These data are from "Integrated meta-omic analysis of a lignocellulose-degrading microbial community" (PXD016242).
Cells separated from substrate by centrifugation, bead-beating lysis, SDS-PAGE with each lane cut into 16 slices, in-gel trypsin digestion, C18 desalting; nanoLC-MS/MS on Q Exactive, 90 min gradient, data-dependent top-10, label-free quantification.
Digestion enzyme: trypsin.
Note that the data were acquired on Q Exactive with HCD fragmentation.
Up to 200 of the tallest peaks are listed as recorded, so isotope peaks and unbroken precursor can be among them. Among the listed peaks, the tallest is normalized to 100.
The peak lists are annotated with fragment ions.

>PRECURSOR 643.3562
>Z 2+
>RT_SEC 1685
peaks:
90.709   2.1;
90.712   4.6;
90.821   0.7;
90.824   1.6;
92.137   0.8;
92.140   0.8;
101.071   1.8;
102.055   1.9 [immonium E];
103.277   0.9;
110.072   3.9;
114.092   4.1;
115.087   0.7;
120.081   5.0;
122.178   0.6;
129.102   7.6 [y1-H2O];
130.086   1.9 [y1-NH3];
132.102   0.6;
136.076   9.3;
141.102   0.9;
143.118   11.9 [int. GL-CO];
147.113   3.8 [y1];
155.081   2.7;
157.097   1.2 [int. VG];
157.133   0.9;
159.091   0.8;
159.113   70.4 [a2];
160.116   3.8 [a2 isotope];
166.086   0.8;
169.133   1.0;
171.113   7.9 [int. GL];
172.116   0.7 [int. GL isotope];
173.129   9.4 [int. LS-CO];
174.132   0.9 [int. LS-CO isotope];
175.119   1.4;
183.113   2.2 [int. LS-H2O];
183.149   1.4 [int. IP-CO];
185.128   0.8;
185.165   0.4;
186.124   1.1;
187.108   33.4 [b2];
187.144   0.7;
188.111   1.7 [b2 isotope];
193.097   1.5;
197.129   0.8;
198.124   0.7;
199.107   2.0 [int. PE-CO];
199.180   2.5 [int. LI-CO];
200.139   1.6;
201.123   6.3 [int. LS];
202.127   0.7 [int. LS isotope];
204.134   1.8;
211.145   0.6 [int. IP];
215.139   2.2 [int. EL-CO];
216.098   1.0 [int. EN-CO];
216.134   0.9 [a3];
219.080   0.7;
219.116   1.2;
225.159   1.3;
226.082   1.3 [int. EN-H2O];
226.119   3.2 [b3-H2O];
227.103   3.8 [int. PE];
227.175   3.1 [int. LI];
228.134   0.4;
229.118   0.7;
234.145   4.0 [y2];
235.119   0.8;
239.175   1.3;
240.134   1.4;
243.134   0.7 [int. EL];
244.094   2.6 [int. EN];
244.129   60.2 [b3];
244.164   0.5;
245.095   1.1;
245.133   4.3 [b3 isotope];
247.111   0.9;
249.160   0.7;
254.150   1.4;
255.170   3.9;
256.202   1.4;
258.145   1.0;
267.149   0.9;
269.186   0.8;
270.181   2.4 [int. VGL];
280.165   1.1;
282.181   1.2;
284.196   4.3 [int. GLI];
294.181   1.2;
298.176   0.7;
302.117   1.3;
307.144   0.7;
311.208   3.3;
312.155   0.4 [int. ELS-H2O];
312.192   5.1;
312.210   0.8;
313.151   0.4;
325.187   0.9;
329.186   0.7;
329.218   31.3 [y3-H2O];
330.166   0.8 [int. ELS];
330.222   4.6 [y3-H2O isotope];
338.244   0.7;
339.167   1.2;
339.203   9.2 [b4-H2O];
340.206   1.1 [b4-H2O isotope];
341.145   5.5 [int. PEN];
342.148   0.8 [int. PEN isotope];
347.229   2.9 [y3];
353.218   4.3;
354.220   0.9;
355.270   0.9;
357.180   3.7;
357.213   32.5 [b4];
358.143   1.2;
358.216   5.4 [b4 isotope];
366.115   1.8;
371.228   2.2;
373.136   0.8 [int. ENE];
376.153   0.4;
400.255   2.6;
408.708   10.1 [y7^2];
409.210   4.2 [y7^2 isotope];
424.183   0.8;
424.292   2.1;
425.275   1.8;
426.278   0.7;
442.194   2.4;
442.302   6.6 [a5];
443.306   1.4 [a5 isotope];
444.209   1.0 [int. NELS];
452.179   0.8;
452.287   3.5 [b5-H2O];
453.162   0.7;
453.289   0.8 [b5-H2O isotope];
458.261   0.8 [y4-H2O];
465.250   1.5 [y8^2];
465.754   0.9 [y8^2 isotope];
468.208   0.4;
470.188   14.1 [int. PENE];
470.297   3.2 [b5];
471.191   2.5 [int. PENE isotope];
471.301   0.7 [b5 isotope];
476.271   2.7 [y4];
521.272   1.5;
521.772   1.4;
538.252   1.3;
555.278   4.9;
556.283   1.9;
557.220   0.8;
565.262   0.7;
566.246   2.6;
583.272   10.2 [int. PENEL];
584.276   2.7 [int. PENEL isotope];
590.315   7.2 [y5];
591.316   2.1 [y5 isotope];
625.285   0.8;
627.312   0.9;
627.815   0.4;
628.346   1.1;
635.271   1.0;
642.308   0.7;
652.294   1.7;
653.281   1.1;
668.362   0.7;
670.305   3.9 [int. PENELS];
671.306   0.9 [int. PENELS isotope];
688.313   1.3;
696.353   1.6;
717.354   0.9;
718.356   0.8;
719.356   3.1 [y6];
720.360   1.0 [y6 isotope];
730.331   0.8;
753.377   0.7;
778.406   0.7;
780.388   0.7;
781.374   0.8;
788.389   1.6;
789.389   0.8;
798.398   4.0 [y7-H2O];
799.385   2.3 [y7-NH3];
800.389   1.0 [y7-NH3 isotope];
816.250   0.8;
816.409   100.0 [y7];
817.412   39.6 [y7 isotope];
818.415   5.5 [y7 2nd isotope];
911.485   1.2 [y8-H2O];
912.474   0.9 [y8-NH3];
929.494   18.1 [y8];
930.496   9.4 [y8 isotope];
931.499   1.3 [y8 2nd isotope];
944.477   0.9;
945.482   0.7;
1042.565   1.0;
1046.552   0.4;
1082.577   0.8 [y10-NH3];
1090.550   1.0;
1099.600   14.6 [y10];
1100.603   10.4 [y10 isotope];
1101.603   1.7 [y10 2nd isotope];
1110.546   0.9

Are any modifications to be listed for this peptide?
No modifications to list.

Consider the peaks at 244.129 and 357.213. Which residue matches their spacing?
It works out to 113.084, which fits leucine or isoleucine (L/I) (residue mass 113.084).

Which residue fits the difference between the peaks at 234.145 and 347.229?
The residue matching the gap of 113.084 is leucine or isoleucine (L/I), residue mass 113.084.

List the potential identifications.
SVGLIPENELSK (firm)